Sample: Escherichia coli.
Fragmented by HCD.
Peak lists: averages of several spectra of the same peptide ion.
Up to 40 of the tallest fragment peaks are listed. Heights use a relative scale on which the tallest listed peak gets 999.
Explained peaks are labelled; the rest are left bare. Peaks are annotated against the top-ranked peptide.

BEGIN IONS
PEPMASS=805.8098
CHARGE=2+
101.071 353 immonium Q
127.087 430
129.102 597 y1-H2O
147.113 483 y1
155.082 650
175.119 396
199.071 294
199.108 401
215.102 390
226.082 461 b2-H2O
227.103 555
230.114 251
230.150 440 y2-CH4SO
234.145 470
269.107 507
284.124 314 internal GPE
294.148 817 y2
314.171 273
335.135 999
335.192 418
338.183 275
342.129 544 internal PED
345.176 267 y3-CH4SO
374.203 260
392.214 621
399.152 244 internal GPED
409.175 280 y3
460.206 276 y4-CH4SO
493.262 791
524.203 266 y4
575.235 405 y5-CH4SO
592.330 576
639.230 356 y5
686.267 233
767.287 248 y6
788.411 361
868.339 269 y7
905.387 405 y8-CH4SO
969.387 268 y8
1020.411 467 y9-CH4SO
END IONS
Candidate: ENGPEDTTQDDDM[Oxidation]K
Reliability: 99%
PTMs: oxidation on M13
Molecular formula: C61H95N17O32S
Monoisotopic mass: 1609.6050 Da
Intensity explained: 46%
Bonds covered: 8 of 13
Protein: RNA polymerase sigma factor RpoS (rpoS, P13445)
Organism: Escherichia coli
Residues whose order the peaks leave open: E1-D6